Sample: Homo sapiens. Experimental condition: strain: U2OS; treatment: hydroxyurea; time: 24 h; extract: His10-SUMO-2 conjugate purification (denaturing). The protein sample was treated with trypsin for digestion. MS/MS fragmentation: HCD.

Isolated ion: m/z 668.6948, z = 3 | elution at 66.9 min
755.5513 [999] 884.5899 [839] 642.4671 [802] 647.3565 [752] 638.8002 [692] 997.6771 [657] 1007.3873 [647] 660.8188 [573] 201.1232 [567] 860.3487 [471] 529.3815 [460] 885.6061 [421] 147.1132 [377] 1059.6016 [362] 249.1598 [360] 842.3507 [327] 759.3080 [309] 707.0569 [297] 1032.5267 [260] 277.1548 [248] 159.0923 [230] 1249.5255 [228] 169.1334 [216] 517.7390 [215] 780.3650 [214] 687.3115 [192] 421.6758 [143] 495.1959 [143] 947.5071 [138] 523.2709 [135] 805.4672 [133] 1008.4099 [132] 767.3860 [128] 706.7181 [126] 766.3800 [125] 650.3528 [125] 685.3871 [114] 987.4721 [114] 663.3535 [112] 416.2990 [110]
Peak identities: y1+ +K = 147.11, y3+ +RL = 416.30, y4+ +L = 529.38, y5+ +L = 642.47, y6+ +L = 755.55, y7+ +E = 884.59, y8+ +L = 997.68, b6+ = 759.31, b7+ +T = 860.35, b8+ +M(ox) = 1007.39, b10+ +LE = 1249.53, b7-H2O+ = 842.35, b7-H2O++ = 421.68, b8-H2O++ = 495.20, precursor-CH4SO+++ = 647.36
Proposed sequence: RPC(cam)TEDTM(ox)LELLLRLK
How sure: firm
Also possible: none in contention
Elemental formula: C85H150N24O27S2; Monoisotopic mass: 2003.0544 Da; Intensity explained: 54%; Bonds covered: 9 of 15; From protein: Zinc finger protein Rlf (RLF, Q13129); Residues: 1053-1068